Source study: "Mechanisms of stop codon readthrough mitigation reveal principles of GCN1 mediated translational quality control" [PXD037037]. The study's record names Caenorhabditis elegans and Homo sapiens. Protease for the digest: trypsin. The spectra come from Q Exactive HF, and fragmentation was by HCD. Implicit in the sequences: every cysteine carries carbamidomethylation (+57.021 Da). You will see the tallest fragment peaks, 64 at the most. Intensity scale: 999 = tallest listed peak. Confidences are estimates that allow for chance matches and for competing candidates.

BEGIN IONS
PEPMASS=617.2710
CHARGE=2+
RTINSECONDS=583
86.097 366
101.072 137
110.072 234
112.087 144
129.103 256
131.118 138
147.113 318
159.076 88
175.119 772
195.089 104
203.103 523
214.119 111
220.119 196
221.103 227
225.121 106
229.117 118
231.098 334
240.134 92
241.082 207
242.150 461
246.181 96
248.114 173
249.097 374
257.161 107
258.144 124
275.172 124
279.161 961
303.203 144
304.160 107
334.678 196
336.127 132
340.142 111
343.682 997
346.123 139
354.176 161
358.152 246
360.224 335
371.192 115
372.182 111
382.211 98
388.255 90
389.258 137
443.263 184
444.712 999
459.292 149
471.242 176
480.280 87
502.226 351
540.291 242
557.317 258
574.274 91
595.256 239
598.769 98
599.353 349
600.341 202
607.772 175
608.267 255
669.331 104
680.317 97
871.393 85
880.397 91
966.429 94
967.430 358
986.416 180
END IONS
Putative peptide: TEDSDEPRER 0.99
Theoretical neutral mass: 1232.5269 Da
Error: +0.4 ppm
Bonds covered: 6 of 9
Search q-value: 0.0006
Protein: Phospholipid/glycerol acyltransferase domain-containing protein (acl-14, A0A486WXW2)
Protein positions: 254-263
Taxon: Caenorhabditis elegans
Observed mass: 1232.527 Da
Order not fixed by the main ion series: T1-E2, S4-D5, P7-R8
Interpreted peaks:
112.087: imm. R-NH3
175.119: y1
203.103: a2
231.098: b2
304.160: y2
334.678: y5-H2O++
343.682: y5++
346.123: b3
444.712: y7++
502.226: y8++
540.291: y4-NH3
557.317: y4
608.267: parent-H2O++
669.331: y5-NH3
871.393: y7-NH3
986.416: y8-NH3